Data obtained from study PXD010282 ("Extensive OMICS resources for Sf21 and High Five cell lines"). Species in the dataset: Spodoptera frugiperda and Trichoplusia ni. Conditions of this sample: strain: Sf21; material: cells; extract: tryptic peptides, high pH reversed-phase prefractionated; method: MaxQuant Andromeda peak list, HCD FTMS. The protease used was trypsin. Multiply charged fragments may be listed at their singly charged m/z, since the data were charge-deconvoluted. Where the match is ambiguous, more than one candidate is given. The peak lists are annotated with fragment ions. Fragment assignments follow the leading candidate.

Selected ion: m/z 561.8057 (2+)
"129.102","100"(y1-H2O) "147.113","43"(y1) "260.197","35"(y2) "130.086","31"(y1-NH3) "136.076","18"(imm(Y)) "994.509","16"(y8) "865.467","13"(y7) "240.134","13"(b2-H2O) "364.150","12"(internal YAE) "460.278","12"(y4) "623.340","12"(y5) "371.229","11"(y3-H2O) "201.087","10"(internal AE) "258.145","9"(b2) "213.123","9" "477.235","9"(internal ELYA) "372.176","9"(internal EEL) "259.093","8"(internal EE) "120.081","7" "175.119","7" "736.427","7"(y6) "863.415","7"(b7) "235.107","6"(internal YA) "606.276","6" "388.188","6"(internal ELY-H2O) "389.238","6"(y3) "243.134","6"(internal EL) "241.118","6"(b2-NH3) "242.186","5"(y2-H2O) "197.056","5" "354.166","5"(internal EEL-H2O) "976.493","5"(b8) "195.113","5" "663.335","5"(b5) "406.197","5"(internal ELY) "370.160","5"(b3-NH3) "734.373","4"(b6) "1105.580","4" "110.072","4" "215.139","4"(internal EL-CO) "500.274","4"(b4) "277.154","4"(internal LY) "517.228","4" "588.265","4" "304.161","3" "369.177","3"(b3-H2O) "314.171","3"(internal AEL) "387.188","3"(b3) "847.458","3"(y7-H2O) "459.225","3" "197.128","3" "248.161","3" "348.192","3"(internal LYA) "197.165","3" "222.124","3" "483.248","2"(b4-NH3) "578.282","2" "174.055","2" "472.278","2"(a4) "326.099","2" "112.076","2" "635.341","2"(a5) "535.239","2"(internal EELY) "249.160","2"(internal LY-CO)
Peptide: KEELYAELK
Posterior probability: 99%
Runners-up: -
Mods: none
Calculated monoisotopic mass: 1121.5968 Da
Error: +0.0 ppm
Intensity explained: 85%
Bond coverage: 8 of 8
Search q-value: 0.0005
Precursor neutral mass: 1121.597 Da
Order not shown by the fragments: none